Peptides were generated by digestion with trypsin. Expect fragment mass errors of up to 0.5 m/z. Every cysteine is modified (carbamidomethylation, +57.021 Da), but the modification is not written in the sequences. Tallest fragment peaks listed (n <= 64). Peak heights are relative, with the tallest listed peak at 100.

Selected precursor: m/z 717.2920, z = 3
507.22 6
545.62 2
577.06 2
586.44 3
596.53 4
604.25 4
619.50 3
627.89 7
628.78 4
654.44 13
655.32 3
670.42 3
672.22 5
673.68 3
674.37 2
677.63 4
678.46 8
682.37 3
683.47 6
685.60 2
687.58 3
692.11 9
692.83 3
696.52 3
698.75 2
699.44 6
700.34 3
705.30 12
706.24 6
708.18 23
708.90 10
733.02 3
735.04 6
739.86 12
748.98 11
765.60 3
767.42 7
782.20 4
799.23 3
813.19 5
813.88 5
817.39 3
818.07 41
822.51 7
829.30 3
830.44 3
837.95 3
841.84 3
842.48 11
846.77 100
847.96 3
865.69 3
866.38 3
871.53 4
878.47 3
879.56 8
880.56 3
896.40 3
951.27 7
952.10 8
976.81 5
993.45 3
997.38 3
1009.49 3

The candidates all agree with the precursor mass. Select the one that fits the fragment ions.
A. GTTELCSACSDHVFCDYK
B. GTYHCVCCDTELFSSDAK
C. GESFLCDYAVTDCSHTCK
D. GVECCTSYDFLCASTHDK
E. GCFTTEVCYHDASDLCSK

Answer: B (GTYHCVCCDTELFSSDAK).

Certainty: confident, 99%
Peaks accounted for: y5 (507.22); y6 (654.44); y6 M+1 (655.32); b11++ (692.11); b12-H2O++ (739.86); b12++ (748.98); y7 (767.42); y14++ (846.77); y8-NH3 (879.56); y8-NH3 M+1 (880.56); y8 (896.40)